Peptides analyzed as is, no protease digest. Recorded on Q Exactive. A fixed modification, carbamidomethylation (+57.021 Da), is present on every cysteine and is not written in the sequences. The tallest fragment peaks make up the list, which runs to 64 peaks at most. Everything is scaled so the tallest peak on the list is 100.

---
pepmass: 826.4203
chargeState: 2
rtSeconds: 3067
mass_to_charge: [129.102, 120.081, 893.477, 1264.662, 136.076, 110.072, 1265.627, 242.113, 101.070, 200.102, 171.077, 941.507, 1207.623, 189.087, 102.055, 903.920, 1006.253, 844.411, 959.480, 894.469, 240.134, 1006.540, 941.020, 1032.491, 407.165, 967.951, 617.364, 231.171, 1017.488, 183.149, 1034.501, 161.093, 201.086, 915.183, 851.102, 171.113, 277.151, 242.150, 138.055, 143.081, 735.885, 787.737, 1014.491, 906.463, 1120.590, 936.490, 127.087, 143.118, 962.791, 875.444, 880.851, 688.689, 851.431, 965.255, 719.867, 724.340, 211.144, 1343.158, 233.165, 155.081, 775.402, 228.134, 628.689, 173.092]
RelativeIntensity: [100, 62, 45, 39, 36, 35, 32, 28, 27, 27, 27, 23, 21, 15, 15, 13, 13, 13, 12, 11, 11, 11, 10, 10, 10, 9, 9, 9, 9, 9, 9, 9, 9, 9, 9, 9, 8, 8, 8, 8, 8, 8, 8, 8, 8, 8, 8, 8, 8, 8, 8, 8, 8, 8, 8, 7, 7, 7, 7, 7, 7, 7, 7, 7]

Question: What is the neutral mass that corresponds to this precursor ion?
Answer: Result 1650.826 Da; calc: (m/z − 1.00728) × 2.

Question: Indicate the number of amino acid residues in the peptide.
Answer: Its length is 15 residues.

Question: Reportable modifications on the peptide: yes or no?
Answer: No, there is none to report.

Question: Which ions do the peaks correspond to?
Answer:
231.171  y2 +VL
617.364  y5 +RTE
893.477  y7 +FE
1006.540  y8 +I
1120.590  y9 +N
1207.623  y10 +S
1264.662  y11 +G
189.087  b2 +ST
171.077  b2-H2O
242.113  b3-H2O
161.093  a2
101.070  imm. Q
102.055  imm. E
120.081  imm. F

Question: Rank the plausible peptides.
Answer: {"STAQGSNIFERTEVL": 0.99}